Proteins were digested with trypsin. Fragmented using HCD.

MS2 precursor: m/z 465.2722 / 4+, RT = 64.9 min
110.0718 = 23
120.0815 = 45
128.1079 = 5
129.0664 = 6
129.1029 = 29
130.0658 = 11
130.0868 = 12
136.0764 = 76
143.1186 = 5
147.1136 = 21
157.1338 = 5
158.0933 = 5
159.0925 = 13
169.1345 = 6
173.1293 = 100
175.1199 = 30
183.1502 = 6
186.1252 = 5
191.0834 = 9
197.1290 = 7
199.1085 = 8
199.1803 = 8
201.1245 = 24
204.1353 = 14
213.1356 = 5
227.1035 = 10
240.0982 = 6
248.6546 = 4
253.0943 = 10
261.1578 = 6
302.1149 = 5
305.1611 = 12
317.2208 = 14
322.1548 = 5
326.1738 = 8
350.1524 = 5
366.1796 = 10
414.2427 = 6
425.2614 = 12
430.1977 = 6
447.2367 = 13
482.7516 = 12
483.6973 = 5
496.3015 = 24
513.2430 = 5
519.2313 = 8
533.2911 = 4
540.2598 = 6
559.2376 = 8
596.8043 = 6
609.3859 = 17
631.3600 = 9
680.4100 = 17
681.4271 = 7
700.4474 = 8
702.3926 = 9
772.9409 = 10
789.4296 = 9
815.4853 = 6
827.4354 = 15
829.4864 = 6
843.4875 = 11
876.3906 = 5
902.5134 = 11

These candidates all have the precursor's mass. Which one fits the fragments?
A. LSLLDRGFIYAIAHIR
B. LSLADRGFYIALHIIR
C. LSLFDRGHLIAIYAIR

Candidate A. Matches among the b and y ions: 11 for A, 4 for B and 5 for C.

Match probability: 99%
Fragment assignments:
- 173.1293: a2
- 136.0764: imm Y
- 120.0815: imm F
- 175.1199: y1
- 496.3015: y4
- 201.1245: b2
- 110.0718: imm H
- 609.3859: y5
- 425.2614: y3
- 843.4875: y7
- 902.5134: b8
- 772.9409: y13(2+)
- 829.4864: y14(2+)
- 213.1356: y3(2+)
- 158.0933: y1-NH3
- 248.6546: y4(2+)